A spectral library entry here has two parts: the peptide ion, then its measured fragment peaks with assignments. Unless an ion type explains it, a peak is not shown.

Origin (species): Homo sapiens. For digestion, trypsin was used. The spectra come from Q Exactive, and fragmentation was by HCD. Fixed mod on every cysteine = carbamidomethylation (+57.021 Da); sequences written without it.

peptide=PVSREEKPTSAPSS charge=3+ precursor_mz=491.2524
peak 169.133 999 [a2]
peak 175.071 77 [y2-H2O]
peak 193.082 198 [y2]
peak 197.128 350 [b2]
peak 268.129 168 [int. PTS-H2O]
peak 272.124 211 [y3-H2O]
peak 286.139 83 [int. PTS]
peak 290.134 824 [y3]
peak 357.177 148 [int. PTSA]
peak 413.724 164 [b7++]
peak 440.260 73 [b4]
peak 462.250 145 [b8++]
peak 503.769 130 [b9-H2O++]
peak 512.775 113 [b9++]
peak 547.287 135 [b10-H2O++]
peak 556.290 143 [b10++]
peak 569.304 218 [b5]
peak 582.804 450 [b11-H2O++]
peak 591.809 823 [b11++]
peak 638.311 80 [y12++]
peak 670.352 160 [a6]
peak 674.846 167 [b13-H2O++]
peak 678.840 65 [y13-H2O++]
peak 683.851 129 [b13++]
peak 687.846 88 [y13++]
peak 698.346 462 [b6]
peak 826.440 408 [b7]
peak 1182.605 58 [b11]
Chance of being right: 99%

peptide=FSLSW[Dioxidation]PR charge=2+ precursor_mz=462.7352
peak 158.093 53 [y1-NH3]
peak 159.091 206 [imm. W]
peak 173.128 200 [int. SL-CO]
peak 175.119 297 [y1]
peak 183.113 36 [int. SL-H2O]
peak 201.123 145 [int. SL]
peak 207.113 629 [a2]
peak 217.098 112 [b2-H2O]
peak 235.107 310 [b2]
peak 255.145 234 [y2-NH3]
peak 272.171 291 [y2]
peak 330.181 52 [b3-H2O]
peak 345.683 44 [y5++]
peak 380.195 39 [y6-H2O++]
peak 473.214 376 [y3-NH3]
peak 490.241 111 [y3]
peak 577.271 902 [y4]
peak 672.345 32 [y5-H2O]
peak 690.356 932 [y5]
peak 759.378 74 [y6-H2O]
peak 777.388 999 [y6]
Chance of being right: 90%

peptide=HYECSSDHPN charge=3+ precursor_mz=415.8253
peak 133.043 293 [imm. C(cam)]
peak 136.076 503 [imm. Y]
peak 225.098 299 [int. DH-CO]
peak 230.113 999 [y2]
peak 253.093 96 [int. DH]
peak 273.134 463 [a2]
peak 301.128 813 [b2]
peak 340.126 437 [int. SDH]
peak 412.160 713 [b3-H2O]
peak 430.171 155 [b3]
peak 482.196 101 [y4]
peak 569.232 158 [y5]
peak 590.194 89 [b4]
peak 659.222 70 [b5-H2O]
Chance of being right: 99%

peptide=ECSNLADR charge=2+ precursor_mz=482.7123
peak 133.043 73 [imm. C(cam)]
peak 158.092 73 [y1-NH3]
peak 174.087 21 [int. SN-CO]
peak 175.119 607 [y1]
peak 202.082 119 [int. SN]
peak 262.085 62 [a2]
peak 272.069 519 [b2-H2O]
peak 273.118 60 [y2-NH3]
peak 290.080 94 [b2]
peak 290.146 365 [y2]
peak 315.166 74 [int. SNL]
peak 344.156 63 [y3-NH3]
peak 359.102 67 [b3-H2O]
peak 361.183 790 [y3]
peak 418.191 54 [y7++]
peak 457.242 22 [y4-NH3]
peak 473.142 44 [b4-H2O]
peak 474.200 22 [prec-NH3++]
peak 474.266 409 [y4]
peak 571.280 93 [y5-NH3]
peak 586.226 81 [b5-H2O]
peak 588.311 325 [y5]
peak 658.314 240 [y6-NH3]
peak 675.341 999 [y6]
peak 835.373 73 [y7]
Chance of being right: 99%

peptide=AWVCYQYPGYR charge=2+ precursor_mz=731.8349
peak 133.043 33 [imm. C(cam)]
peak 136.076 151 [imm. Y]
peak 155.082 16 [int. PG]
peak 158.094 16 [y1-NH3]
peak 159.092 125 [imm. W]
peak 175.119 148 [y1]
peak 230.129 379 [a2]
peak 232.112 45 [int. VC-CO]
peak 258.124 999 [b2]
peak 260.106 133 [int. VC]
peak 264.134 14 [int. YQ-CO]
peak 286.154 21 [int. WV]
peak 292.129 40 [int. YQ]
peak 296.106 71 [int. CY-CO]
peak 318.144 16 [int. YPG]
peak 324.101 46 [int. CY]
peak 338.183 20 [y2]
peak 357.192 108 [b3]
peak 395.205 36 [y3]
peak 423.170 21 [int. VCY]
peak 452.160 71 [int. CYQ]
peak 475.231 128 [y4-NH3]
peak 492.256 450 [y4]
peak 517.219 21 [b4]
peak 551.226 19 [int. VCYQ]
peak 553.739 28 [y8++]
peak 615.219 18 [int. CYQY]
peak 638.293 34 [y5-NH3]
peak 655.319 280 [y5]
peak 766.353 50 [y6-NH3]
peak 783.377 259 [y6]
peak 946.441 403 [y7]
peak 1089.441 27 [y8-NH3]
peak 1106.471 757 [y8]
peak 1205.540 465 [y9]
Chance of being right: 99%